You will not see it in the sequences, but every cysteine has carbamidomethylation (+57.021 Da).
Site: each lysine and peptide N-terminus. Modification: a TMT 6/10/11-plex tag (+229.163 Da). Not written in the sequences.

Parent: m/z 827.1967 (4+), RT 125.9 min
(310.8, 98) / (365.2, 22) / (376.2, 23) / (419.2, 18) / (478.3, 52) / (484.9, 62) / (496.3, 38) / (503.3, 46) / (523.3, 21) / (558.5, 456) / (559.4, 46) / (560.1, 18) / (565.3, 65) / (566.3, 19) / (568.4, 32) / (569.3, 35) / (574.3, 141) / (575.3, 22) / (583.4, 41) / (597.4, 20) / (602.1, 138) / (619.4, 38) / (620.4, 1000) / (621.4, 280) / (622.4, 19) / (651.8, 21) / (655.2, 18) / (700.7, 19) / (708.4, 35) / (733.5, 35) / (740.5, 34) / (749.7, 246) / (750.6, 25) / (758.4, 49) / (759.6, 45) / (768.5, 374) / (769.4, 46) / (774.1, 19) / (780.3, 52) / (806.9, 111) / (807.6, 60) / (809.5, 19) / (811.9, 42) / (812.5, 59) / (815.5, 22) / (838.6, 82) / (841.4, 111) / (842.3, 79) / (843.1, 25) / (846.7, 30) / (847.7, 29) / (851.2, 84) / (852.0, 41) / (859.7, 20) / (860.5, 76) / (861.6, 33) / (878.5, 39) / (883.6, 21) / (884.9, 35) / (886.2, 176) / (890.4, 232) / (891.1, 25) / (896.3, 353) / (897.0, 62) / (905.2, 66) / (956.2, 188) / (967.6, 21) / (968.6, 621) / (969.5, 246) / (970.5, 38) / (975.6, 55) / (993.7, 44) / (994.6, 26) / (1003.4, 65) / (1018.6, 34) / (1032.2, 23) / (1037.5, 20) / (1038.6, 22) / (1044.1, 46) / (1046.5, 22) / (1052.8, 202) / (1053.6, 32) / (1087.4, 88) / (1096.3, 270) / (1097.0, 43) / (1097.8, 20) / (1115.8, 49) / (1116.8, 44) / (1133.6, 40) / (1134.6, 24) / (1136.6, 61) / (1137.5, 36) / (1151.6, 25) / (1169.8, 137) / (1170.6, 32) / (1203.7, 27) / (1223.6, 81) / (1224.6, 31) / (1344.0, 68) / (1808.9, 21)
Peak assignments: y1 (376.2); y2 (523.3); y3 (620.4); y3^2 (310.8); y4 (733.5); y7 (1018.6); y8 (1115.8); y8^2 (558.5); y9^2 (602.1); y12^2 (749.7); y13^2 (806.9); y15^2 (886.2); y21^2 (1169.8); b3 (503.3); b4 (574.3); b6 (758.4); b8 (968.6); b14^2 (768.5); b17 (1808.9); b17^2 (905.2); b20^2 (1052.8); b21^2 (1096.3); b16-H2O^2 (838.6); b21-H2O^2 (1087.4); b4 iso1 (575.3); y3 iso1 (621.4); b8 iso1 (969.5)
First choice: DSAAPSPIPGADNLSADPVVSPPTSIPFK
Confidence: confident
Modifications: only the fixed ones | Chemical formula: C143[13C]8H239N33[15N]2O47 | Monoisotopic mass: 3304.7597 Da | Mass error: -0.6 ppm | Cleavages seen: 14 of 28 | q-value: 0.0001 | Protein: FK506-binding protein 15 (FKBP15, Q5T1M5) | Species: Homo sapiens | Precursor neutral mass: 3304.758 Da | Order not fixed by the main ion series: D1-A3, P5-S6, P7-I8, P9-L14, S15-A16, P18-V20, P23-S25

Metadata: Sample from Homo sapiens. Recorded for this sample: fraction: 5. The digesting enzyme was trypsin. Tandem mass spectra were obtained on Orbitrap Fusion Lumos by means of CID fragmentation. Fragment tolerance: 0.5 m/z.